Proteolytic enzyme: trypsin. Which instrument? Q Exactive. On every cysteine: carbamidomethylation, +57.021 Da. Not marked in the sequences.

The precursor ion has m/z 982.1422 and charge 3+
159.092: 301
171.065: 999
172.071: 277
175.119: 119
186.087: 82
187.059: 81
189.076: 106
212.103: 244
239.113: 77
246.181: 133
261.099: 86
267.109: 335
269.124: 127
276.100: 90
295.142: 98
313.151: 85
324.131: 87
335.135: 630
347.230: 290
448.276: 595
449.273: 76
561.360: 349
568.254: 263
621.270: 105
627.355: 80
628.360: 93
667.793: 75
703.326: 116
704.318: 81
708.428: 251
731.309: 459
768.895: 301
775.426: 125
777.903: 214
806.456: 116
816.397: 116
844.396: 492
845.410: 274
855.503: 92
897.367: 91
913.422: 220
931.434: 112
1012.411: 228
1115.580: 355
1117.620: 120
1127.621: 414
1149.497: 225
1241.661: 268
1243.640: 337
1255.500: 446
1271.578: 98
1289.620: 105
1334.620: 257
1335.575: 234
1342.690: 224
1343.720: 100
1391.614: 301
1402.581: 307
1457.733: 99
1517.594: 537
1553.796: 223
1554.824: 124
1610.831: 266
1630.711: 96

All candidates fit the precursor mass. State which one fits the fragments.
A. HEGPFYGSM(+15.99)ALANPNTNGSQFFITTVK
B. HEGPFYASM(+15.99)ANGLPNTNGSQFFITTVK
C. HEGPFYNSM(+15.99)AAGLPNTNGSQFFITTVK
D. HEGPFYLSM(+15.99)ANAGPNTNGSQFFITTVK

HEGPFYLSM(+15.99)ANAGPNTNGSQFFITTVK, option D.

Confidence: 99%
Marked peaks: int. NG 172.071 | int. AN 186.087 | int. PN 212.103 | a2 239.113 | y2 246.181 | b2 267.109 | int. GPN 269.124 | int. FF 295.142 | int. PNT 313.151 | b3 324.131 | y3 347.230 | y4 448.276 | y5 561.360 | b5 568.254 | b12²⁺ 667.793 | y6 708.428 | b6 731.309 | y14-NH3²⁺ 768.895 | b7 844.396 | y7 855.503 | b8-H2O 913.422 | b8 931.434 | y10 1127.621 | b10 1149.497 | y11 1241.661 | y12 1342.690 | b13 1391.614 | y14 1553.796 | y15 1610.831